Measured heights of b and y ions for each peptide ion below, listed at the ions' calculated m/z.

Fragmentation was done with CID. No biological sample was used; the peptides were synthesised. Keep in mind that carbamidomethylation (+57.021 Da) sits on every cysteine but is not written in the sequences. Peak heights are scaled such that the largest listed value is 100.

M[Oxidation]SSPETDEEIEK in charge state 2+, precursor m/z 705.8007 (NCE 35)
235.075 21 b2
276.155 3 y2
322.107 8 b3
389.239 3 y3
518.282 4 y4
545.251 14 y9^2+
548.202 3 b5
588.767 16 y10^2+
647.325 7 y5
649.250 1 b6
762.352 8 y6
764.277 3 b7
863.399 14 y7
893.319 1 b8
992.442 3 y8
1022.362 2 b9
1089.495 100 y9
1135.446 3 b10
1176.527 17 y10
1263.559 2 y11
1264.489 4 b11

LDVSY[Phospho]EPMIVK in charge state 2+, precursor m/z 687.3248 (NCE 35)
229.118 4 b2
246.181 4 y2
328.187 8 b3
359.265 10 y3
415.219 4 b4
490.306 2 y4
523.735 9 y8^2+
573.269 100 y9^2+
587.359 20 y5
630.783 6 y10^2+
658.248 9 b5
716.401 13 y6
787.291 8 b6
959.431 27 y7
1015.384 14 b8
1046.463 61 y8
1128.468 9 b9
1145.531 11 y9
1227.537 7 b10
1260.558 1 y10

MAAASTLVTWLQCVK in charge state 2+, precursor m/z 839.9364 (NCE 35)
274.122 3 b3
345.159 4 b4
406.212 31 y3
432.191 2 b5
517.279 17 y8^2+
533.239 4 b6
534.270 49 y4
573.821 1 y9^2+
624.344 2 y10^2+
646.323 17 b7
647.354 53 y5
667.860 2 y11^2+
703.379 3 y12^2+
738.898 6 y13^2+
745.391 28 b8
774.416 2 y14^2+
833.434 30 y6
846.439 2 b9
934.482 100 y7
1032.518 15 b10
1033.550 80 y8
1145.602 27 b11
1146.634 32 y9
1247.682 16 y10
1273.661 26 b12
1334.714 13 y11
1405.751 5 y12
1433.692 4 b13
1532.760 17 b14

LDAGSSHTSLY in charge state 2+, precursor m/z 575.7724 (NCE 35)
182.081 40 y1
229.118 34 b2
295.165 17 y2
300.155 8 b3
357.177 2 b4
382.197 1 y3
397.688 2 y7^2+
426.198 5 y8^2+
428.693 4 b9^2+
444.209 5 b5
461.717 47 y9^2+
483.245 9 y4
485.235 76 b10^2+
519.230 3 y10^2+
531.241 6 b6
620.304 4 y5
668.300 8 b7
707.336 14 y6
769.348 7 b8
794.368 8 y7
851.389 30 y8
856.380 28 b9
922.427 54 y9
969.464 100 b10
1037.453 8 y10

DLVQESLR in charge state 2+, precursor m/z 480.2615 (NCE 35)
175.119 4 y1
229.118 46 b2
288.203 6 y2
316.672 4 y5^2+
328.187 36 b3
366.206 40 y6^2+
375.235 17 y3
422.748 4 y7^2+
456.245 8 b4
504.278 33 y4
585.288 9 b5
632.336 100 y5
672.320 4 b6
731.405 55 y6
785.404 2 b7

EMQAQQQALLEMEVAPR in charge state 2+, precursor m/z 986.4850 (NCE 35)
343.209 37 y3
389.149 4 b3
442.277 28 y4
460.186 4 b4
472.747 3 y8^2+
529.289 4 y9^2+
564.808 3 y10^2+
571.320 35 y5
588.245 6 b5
628.837 3 y11^2+
702.360 52 y6
716.303 11 b6
756.896 7 y13^2+
792.414 14 y14^2+
831.403 100 y7
844.362 14 b7
856.443 35 y15^2+
915.399 21 b8
921.964 11 y16^2+
944.487 85 y8
1028.483 31 b9
1057.571 39 y9
1128.608 56 y10
1141.567 35 b10
1256.667 35 y11
1270.610 27 b11
1384.725 46 y12
1401.650 15 b12
1512.784 20 y13
1530.693 15 b13
1583.821 13 y14
1629.761 65 b14
1700.798 33 b15
1711.880 2 y15
1797.851 4 b16

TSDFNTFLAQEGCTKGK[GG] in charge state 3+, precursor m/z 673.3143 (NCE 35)
261.156 1 y1
304.114 3 b3
318.177 3 y2
382.690 1 y6^2+
446.272 2 y3
447.211 1 y7^2+
451.182 1 b4
511.240 3 y8^2+
547.320 13 y4
565.225 2 b5
603.301 6 y10^2+
707.350 3 y5
727.359 6 y12^2+
764.372 12 y6
784.380 10 y13^2+
813.341 2 b7
857.914 14 y14^2+
893.415 6 y7
915.428 100 y15^2+
926.425 2 b8
958.944 7 y16^2+
997.463 1 b9
1021.473 1 y8
1092.510 1 y9

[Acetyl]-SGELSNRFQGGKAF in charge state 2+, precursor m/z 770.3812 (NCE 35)
237.123 1 y2
316.114 13 b3
365.218 3 y3
422.240 4 y4
429.198 8 b4
479.261 12 y5
512.770 2 y9^2+
516.230 4 b5
556.286 4 y10^2+
559.765 1 b10^2+
588.276 3 b11^2+
607.320 2 y6
612.828 14 y11^2+
652.323 1 b12^2+
677.349 2 y12^2+
687.842 100 b13^2+
705.860 13 y13^2+
754.388 7 y7
786.374 17 b7
910.489 5 y8
933.442 22 b8
1024.532 8 y9
1061.501 64 b9
1111.564 18 y10
1118.522 16 b10
1175.544 29 b11
1224.648 4 y11
1303.639 10 b12

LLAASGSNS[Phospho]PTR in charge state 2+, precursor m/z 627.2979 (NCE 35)
227.175 46 b2
276.167 2 y2
298.213 41 b3
369.250 29 b4
371.150 3 y6^2+
373.219 30 y3
399.661 2 y7^2+
443.177 30 y8^2+
456.282 28 b5
478.695 13 y9^2+
513.303 12 b6
514.214 100 y10^2+
540.218 17 y4
570.756 46 y11^2+
600.335 51 b7
654.261 12 y5
714.378 11 b8
741.293 27 y6
798.314 75 y7
881.376 5 b9
885.346 97 y8
956.383 51 y9
978.429 1 b10
1027.420 78 y10
1079.477 3 b11